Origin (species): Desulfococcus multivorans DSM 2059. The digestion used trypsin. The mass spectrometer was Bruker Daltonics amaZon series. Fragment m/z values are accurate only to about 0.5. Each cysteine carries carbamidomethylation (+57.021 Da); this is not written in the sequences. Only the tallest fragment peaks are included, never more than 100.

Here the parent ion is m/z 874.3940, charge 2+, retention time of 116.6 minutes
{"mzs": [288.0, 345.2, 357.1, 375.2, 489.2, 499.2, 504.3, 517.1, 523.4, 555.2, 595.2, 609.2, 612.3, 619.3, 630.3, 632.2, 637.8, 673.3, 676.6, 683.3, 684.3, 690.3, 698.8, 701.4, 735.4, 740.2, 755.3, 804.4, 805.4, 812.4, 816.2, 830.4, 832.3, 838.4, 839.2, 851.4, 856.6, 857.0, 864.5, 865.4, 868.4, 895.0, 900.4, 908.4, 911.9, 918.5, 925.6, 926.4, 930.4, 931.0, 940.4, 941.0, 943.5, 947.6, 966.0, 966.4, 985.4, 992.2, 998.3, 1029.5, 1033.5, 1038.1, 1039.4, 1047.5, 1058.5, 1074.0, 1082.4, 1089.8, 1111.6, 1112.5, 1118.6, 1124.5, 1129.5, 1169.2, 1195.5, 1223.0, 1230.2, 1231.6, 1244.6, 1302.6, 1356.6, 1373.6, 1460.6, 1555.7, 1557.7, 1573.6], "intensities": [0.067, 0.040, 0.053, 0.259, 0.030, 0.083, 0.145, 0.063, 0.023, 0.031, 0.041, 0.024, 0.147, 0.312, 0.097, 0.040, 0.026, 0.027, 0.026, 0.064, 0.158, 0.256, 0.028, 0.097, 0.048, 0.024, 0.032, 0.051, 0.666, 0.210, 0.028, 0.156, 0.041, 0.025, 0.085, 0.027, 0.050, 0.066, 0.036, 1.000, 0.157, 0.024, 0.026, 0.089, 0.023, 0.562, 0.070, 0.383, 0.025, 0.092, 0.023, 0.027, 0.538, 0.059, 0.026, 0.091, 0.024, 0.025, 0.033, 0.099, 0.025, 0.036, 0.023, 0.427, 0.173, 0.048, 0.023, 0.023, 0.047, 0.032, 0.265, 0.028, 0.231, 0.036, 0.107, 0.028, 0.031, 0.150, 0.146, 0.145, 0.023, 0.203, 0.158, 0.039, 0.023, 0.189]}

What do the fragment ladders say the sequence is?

Precursor (2+) at m/z 874.3940: neutral mass 1746.773 Da.

Beginning at water plus a proton (19.018), read the y ions from the C-terminus:
y 504.3: +485.3 = an unassigned stretch
y 619.3: +115.0 = D
y 690.3: +71.0 = A
y 805.4: +115.1 = D
y 918.5: +113.1 = L/I
y 1047.5: +129.0 = E
y 1118.6: +71.1 = A
y 1231.6: +113.0 = L/I
y 1302.6: +71.0 = A
Spacing between the final y ion and MH+: 445.2 = an unassigned stretch

Reading the b ions from the N-terminus, with a proton (1.007) as the start:
b 517.1: +516.1 = an unassigned stretch
b 630.3: +113.2 = L/I
b 701.4: +71.1 = A
b 830.4: +129.0 = E
b 943.5: +113.1 = L/I
b 1058.5: +115.0 = D
b 1129.5: +71.0 = A
b 1244.6: +115.1 = D
b 1460.6: +216.0 = tentatively D + T, or E + S, order unknown
b 1573.6: +113.0 = L/I
Between the last b ion and the whole peptide (MH+ - H2O): 156.2 = R

These singly charged ions give only part of the sequence: {445.2}ALAELDAD{216.0}LR. Mass does not tell L from I, so L stands for either.

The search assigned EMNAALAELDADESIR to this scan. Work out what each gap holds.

445.2 = EMNA (calculated 445.163)
216.0 = ES (calculated 216.075)
The whole peptide comes to 1746.809 Da, against 1746.773 measured.

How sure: 99%
Ions assigned: 357.1 (b(3)-H2O), 375.2 (y(3) or b(3)), 489.2 (a(5)), 499.2 (b(5)-H2O), 504.3 (y(4)), 517.1 (b(5)), 612.3 (b(6)-H2O), 619.3 (y(5)), 630.3 (b(6)), 683.3 (b(7)-H2O), 684.3 (b(7)-NH3), 690.3 (y(6)), 701.4 (b(7)), 805.4 (y(7)), 812.4 (b(8)-H2O), 830.4 (b(8)), 865.4 (prec-H2O++), 900.4 (y(8)-H2O), 918.5 (y(8)), 925.6 (b(9)-H2O), 926.4 (b(9)-NH3), 943.5 (b(9)), 1029.5 (y(9)-H2O), 1047.5 (y(9)), 1058.5 (b(10)), 1111.6 (b(11)-H2O), 1118.6 (y(10)), 1129.5 (b(11)), 1231.6 (y(11)), 1244.6 (b(12)), 1302.6 (y(12)), 1356.6 (b(13)-NH3), 1373.6 (b(13) or y(13)), 1460.6 (b(14)), 1555.7 (b(15)-H2O), 1573.6 (b(15))